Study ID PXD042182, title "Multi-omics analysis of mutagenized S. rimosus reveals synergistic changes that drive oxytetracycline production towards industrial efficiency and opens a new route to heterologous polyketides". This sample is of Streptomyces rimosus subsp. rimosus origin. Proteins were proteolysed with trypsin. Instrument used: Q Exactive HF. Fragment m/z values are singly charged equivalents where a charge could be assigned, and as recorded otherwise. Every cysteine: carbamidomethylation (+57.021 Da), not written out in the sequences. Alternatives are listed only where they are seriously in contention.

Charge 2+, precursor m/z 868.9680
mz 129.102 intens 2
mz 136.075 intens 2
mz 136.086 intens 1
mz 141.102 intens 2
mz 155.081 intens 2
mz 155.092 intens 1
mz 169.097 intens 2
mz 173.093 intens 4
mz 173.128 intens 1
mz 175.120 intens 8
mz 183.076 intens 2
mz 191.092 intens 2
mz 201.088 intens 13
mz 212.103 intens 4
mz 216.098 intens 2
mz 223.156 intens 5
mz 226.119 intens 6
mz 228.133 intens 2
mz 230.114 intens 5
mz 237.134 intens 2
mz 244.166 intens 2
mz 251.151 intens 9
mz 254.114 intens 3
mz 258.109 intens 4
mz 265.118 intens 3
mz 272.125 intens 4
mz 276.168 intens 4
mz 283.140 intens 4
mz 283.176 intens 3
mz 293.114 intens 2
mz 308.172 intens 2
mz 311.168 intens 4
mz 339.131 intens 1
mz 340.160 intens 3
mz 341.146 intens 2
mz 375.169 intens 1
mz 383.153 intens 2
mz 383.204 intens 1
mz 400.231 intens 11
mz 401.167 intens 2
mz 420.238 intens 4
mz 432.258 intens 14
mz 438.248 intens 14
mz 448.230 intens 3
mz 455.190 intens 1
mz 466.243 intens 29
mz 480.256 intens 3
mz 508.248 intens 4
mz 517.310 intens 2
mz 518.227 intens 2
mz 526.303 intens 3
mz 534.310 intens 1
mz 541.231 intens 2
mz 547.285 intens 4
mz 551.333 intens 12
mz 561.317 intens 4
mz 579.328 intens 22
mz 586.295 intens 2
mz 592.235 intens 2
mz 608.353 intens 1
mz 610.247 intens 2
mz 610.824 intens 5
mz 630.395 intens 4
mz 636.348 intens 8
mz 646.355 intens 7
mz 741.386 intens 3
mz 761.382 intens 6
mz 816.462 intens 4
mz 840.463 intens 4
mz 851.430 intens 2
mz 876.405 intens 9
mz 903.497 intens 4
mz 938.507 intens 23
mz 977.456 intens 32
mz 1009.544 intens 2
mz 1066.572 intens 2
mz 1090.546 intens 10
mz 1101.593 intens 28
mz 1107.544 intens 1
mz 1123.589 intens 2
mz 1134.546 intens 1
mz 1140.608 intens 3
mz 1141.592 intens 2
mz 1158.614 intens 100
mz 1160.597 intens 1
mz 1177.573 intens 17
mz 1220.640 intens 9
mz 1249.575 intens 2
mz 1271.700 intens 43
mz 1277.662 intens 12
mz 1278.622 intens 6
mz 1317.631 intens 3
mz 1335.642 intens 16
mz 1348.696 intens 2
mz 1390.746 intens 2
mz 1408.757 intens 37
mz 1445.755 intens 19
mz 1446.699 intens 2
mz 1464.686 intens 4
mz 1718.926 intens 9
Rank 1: AGTVHLGPTSGEIGTALR (confidence 99%)
PTMs: none
Theoretical neutral mass: 1735.9217 Da
Precursor error: -0.1 ppm
Intensity explained: 55%
Bonds covered: 11 of 17
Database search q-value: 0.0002
From protein: Zeta-carotene-forming phytoene desaturase (carA2, A0ABY3YWC2)
Protein positions: 302-319
Organism: Streptomyces rimosus
Precursor neutral mass: 1735.921 Da
Residues whose order the peaks leave open: A1-T3, P8-T9, G11-E12, T15-L17
Labelled peaks: 155.081: int(GP), 173.093: int(TA), 175.120: y1, 212.103: b3-18, 223.156: int(HL-28), 230.114: b3, 237.134: int(VH), 251.151: int(HL), 308.172: int(HLG), 438.248: a5, 448.230: b5-18, 466.243: b5, 517.310: y5, 551.333: a6, 561.317: b6-18, 579.328: b6, 608.353: a7, 610.824: b13^2, 630.395: y6, 636.348: b7, 816.462: y8, 903.497: y9, 1101.593: y11, 1107.544: b12, 1140.608: y12-18, 1141.592: y12-17, 1158.614: y12, 1220.640: b13, 1271.700: y13, 1277.662: b14, 1390.746: y14-18, 1408.757: y14